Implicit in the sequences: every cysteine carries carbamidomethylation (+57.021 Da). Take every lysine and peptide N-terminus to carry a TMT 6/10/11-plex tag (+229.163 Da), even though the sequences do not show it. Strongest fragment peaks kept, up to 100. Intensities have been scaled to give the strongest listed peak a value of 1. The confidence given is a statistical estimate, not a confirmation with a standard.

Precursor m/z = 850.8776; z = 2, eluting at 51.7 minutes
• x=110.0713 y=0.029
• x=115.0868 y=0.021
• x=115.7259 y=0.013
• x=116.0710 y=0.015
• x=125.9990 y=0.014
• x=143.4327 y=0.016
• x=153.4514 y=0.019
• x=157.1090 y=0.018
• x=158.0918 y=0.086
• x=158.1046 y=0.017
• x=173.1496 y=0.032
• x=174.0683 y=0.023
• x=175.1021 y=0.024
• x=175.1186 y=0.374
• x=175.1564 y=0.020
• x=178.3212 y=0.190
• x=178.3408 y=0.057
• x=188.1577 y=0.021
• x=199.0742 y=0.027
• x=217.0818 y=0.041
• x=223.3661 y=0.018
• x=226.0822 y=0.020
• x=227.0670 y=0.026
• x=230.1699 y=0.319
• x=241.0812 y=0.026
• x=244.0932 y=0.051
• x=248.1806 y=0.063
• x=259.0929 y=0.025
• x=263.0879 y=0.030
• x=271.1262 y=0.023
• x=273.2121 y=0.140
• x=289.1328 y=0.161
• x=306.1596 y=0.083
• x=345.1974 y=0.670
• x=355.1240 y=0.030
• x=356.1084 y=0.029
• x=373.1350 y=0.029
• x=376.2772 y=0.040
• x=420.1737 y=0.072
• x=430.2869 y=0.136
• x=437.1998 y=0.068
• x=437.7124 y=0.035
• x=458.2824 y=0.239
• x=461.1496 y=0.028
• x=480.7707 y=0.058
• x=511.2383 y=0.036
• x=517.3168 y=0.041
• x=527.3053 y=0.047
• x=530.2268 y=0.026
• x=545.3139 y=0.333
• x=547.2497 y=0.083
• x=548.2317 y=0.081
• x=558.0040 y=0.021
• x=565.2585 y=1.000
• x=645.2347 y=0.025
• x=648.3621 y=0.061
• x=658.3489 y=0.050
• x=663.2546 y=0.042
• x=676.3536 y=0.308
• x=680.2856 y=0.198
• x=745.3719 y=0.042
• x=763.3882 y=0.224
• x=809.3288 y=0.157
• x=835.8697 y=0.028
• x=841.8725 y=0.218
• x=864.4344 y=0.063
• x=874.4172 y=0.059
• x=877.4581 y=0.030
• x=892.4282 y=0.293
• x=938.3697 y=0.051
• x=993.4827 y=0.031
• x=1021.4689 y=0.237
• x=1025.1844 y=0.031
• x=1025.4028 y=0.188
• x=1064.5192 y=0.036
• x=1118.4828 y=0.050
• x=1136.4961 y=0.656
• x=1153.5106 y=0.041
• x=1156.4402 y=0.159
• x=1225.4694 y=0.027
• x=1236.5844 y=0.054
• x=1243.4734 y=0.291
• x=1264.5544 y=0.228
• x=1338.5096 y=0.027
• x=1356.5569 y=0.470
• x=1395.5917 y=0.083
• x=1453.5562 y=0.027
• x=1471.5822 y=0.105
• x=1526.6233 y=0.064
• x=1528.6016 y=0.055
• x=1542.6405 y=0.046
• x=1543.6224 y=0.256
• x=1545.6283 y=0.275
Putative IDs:
* DLSMSEEDQMMR: firm, 99%
PTMs: only the fixed ones
Mass error: -0.7 ppm
Explained intensity: 79%
Bond coverage: 11 of 11
From protein: E3 ubiquitin-protein ligase HUWE1 (HUWE1, Q7Z6Z7)
Taxon: Homo sapiens
Order taken from the database: none
Matched peaks:
157.1090 y1-18
158.0918 y1-17
175.1186 y1
217.0818 SE internal
230.1699 tag ion
241.0812 EE-18 internal
244.0932 DQ internal
259.0929 EE internal
263.0879 MM internal
289.1328 y2-17
306.1596 y2
345.1974 b1
355.1240 EDQ-18 internal
373.1350 EDQ internal
420.1737 y3-17
430.2869 a2
437.1998 y3
458.2824 b2
461.1496 SEED internal
517.3168 a3
527.3053 b3-18
545.3139 b3
547.2497 y4-18
548.2317 y4-17
565.2585 y4
648.3621 a4
658.3489 b4-18
663.2546 y5-17
676.3536 b4
680.2856 y5
745.3719 b5-18
763.3882 b5
809.3288 y6
841.8725 precursor-18(2+)
864.4344 a6
874.4172 b6-18
892.4282 b6
938.3697 y7
993.4827 a7
1021.4689 b7
1025.4028 y8
1118.4828 b8-18
1136.4961 b8
1156.4402 y9
1225.4694 y10-18
1243.4734 y10
1264.5544 b9
1356.5569 y11
1395.5917 b10

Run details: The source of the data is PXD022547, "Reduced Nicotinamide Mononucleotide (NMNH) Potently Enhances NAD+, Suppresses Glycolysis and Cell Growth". The sample material stems from Homo sapiens. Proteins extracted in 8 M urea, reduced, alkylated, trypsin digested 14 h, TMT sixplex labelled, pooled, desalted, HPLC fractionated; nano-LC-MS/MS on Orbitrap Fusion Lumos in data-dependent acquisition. Cleavage enzyme: trypsin. Spectra were acquired by HCD fragmentation; the instrument was Orbitrap Fusion Lumos.